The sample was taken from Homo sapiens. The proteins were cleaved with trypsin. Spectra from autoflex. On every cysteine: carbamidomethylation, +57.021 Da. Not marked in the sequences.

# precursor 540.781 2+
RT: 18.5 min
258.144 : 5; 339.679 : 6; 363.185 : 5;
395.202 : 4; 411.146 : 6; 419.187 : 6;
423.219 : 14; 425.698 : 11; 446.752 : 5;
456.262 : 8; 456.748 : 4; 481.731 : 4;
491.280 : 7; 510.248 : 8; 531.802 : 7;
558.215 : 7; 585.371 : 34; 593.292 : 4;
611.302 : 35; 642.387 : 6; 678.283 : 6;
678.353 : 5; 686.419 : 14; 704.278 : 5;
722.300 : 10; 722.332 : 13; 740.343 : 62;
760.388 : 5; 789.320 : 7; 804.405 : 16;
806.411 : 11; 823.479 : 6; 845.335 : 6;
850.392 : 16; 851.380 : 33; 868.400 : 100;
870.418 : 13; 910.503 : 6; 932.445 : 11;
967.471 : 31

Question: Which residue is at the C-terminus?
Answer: K, that is, lysine.

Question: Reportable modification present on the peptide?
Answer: No, none.

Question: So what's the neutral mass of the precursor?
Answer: In daltons, 1079.547, from (m/z − 1.00728) × 2.

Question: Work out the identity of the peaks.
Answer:
- 258.14: y2-H2O
- 423.22: y3
- 425.70: y7-H2O^2
- 510.25: y4
- 593.29: y5-H2O
- 611.30: y5
- 722.33: y6-H2O
- 740.34: y6
- 850.39: y7-H2O
- 851.38: y7-NH3
- 868.40: y7
- 967.47: y8

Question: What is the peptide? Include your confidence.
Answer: IVQETSFEK (secure)
Probable second peptide in the scan: VASHTPSLLR, charge 2, m/z 540.81; its peaks: b4 395.20, y5 585.37, y6 686.42, y7 823.48, y8 910.50